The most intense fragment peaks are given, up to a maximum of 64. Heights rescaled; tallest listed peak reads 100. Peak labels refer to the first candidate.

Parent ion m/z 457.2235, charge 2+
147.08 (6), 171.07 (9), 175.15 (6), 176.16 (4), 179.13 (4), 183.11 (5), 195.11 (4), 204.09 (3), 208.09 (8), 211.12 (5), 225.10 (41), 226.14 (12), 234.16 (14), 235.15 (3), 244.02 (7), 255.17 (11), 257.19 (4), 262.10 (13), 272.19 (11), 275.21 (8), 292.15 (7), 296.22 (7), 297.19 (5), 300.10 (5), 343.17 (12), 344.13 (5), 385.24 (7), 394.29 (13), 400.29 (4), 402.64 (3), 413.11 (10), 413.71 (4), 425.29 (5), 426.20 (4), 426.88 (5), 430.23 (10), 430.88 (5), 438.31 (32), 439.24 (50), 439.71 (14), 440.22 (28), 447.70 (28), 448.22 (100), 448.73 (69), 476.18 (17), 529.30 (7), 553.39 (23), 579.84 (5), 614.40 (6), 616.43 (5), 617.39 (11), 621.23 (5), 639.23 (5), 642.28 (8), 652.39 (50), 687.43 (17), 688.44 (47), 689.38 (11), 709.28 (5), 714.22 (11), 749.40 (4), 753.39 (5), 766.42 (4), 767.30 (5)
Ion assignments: y1 (147.08), y2 (275.21), y3 (438.31), y4 (553.39), y5 (652.39), y6 (753.39), b2 (262.10), b4 (476.18), b5 (639.23), b6 (767.30), y2-H2O (257.19), b2-H2O (244.02), b3-H2O (343.17), b5-H2O (621.23), b6-H2O (749.40), a2 (234.16), parent-H2O²⁺ (448.22)
Proposed peptide: C[Carbamidomethyl]TVDYKK, 99%
Mass error: -5.5 ppm
Cleavages seen: 6 of 6
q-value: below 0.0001
Observed mass: 912.432 Da
Order taken from the database: none

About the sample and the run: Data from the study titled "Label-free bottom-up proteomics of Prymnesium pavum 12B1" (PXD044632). Species sampled: Prymnesium parvum. Experimental condition: strain: 12B1; material: lyophilized cell pellet; extract: tryptic peptides (urea/SDS lysate). Proteolysis was carried out with trypsin. These are CID spectra acquired on Orbitrap Fusion. Fragments were measured at unit resolution, so match them within 0.5 m/z.